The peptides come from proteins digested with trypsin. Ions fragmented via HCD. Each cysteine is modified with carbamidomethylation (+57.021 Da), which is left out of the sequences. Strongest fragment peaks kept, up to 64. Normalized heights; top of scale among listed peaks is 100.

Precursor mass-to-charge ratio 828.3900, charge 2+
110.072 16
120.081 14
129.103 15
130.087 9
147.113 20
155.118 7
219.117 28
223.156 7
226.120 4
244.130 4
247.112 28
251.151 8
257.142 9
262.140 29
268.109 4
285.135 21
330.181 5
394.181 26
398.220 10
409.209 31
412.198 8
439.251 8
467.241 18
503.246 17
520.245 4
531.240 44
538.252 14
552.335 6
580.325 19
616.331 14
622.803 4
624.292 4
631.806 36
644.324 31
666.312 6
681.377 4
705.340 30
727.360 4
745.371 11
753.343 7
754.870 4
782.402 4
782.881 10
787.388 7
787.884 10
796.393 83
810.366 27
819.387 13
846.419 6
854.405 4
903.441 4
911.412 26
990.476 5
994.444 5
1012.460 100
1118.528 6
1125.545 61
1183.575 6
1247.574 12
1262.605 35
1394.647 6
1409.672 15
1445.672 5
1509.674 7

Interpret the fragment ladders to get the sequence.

The neutral mass is 1654.765 Da for the 2+ precursor at m/z 828.3900.

y ladder, read from the C-terminal end, beginning with water plus a proton (19.018):
y1 147.113: +128.095 = K
y2 262.140: +115.027 = D
y3 409.209: +147.069 = F
y4 538.252: +129.043 = E
y5 666.312: +128.060 = Q
y6 753.343: +87.031 = S
y7 810.366: +57.023 = G
y8 911.412: +101.046 = T
y9 1012.460: +101.048 = T
y10 1125.545: +113.085 = L/I
y11 1262.605: +137.060 = H
y12 1409.672: +147.067 = F
The gap from the last y ion to the whole peptide (MH+) is 246.10, which corresponds to possibly M(+15.99) + V

Reading the b ions from the N-terminus, with a proton (1.007) as the start:
b2 247.112: +246.105 = possibly M(+15.99) + V
b3 394.181: +147.069 = F
b4 531.240: +137.059 = H
b5 644.324: +113.084 = L/I
b6 745.371: +101.047 = T
b7 846.419: +101.048 = T
b8 903.441: +57.022 = G
b9 990.476: +87.035 = S
b10 1118.528: +128.052 = Q
b11 1247.574: +129.046 = E
b12 1394.647: +147.073 = F
b13 1509.674: +115.027 = D
Final b -> MH+ less water: 128.09 = K

Combined: [gap 246.105]FHLTTGSQEFDK. These steps give only the mass of each gap. L stands for leucine or isoleucine, which have the same mass.

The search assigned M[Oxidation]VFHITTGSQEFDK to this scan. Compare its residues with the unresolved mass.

246.105 Da is M[Oxidation]V, whose residues add up to 246.104.
Peptide mass: 1654.766 Da (calculated).

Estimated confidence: very high, 99%
Labelled peaks: {"y9": 1012.460, "prec-CH4SO²⁺": 796.393, "y10": 1125.545, "b4": 531.240, "y11²⁺": 631.806, "y11": 1262.605, "b5": 644.324, "y3": 409.209, "y12²⁺": 705.340, "y2": 262.140, "a2": 219.117, "b2": 247.112, "y7": 810.366, "y8": 911.412, "b3": 394.181, "FH internal": 285.135, "y1": 147.113, "b5-CH4SO": 580.325, "b4-CH4SO": 467.241, "a4": 503.246, "Imm-H": 110.072, "y12": 1409.672, "y1-H2O": 129.103, "Imm-F": 120.081, "y4": 538.252, "a5": 616.331, "prec-H2O²⁺": 819.387, "b11": 1247.574, "b6": 745.371, "FHI internal": 398.220, "y1-NH3": 130.087, "FH-CO internal": 257.142, "HI internal": 251.151, "y6": 753.343, "b13": 1509.674, "HI-CO internal": 223.156, "b11-CH4SO": 1183.575, "y5": 666.312, "b7": 846.419, "b10": 1118.528, "b12": 1394.647, "b13-CH4SO": 1445.672, "y9-H2O": 994.444, "b9": 990.476, "b3-CH4SO": 330.181, "b6-CH4SO": 681.377, "y2-H2O": 244.130, "y4-H2O": 520.245, "y13²⁺": 754.870, "b8": 903.441, "b11²⁺": 624.292, "y11-H2O²⁺": 622.803, "b6-H2O": 727.360}